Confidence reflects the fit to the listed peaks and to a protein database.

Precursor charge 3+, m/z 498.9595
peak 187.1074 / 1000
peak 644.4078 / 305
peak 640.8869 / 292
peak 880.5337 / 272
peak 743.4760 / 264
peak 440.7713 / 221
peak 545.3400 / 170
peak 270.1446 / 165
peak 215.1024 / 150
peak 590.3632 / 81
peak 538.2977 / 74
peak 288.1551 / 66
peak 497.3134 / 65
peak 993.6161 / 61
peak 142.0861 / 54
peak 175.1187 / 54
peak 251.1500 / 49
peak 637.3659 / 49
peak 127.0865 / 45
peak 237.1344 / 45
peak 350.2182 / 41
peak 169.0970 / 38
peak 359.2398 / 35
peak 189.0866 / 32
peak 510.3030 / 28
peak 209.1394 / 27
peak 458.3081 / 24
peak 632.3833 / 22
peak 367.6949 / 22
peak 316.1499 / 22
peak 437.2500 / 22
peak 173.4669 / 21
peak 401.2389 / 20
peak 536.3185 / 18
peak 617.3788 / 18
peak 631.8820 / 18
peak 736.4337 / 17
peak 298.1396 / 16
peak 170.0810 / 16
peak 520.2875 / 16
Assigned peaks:
175.1187 → y(1) +R
359.2398 → y(3) +AI
458.3081 → y(4) +V
545.3400 → y(5) +S
644.4078 → y(6) +V
743.4760 → y(7) +V
880.5337 → y(8) +H
440.7713 → y(8)^2+
993.6161 → y(9) +I
497.3134 → y(9)^2+
590.3632 → y(11)^2+ +SV
640.8869 → y(12)^2+ +T
215.1024 → b(2) +DV
316.1499 → b(3) +T
631.8820 → y(12)-H2O^2+
298.1396 → b(3)-H2O
367.6949 → b(7)-H2O^2+
187.1074 → a(2)
288.1551 → a(3)
189.0866 → int. TS
209.1394 → int. HV-CO
237.1344 → int. HV
251.1500 → int. IH
350.2182 → int. VIH
401.2389 → int. TSVI
437.2500 → int. SVIH
632.3833 → y(12)-H2O^2+ iso1
Interpretation: DVTSVIHVVSVAIR
Certainty: very high, 99%
Other possibilities: n/a
Calculated mass: 1493.8566 Da
Explained intensity: 86%
Bonds covered: 10 of 13

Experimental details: Digestion was done with trypsin. Setup: Orbitrap Fusion, HCD.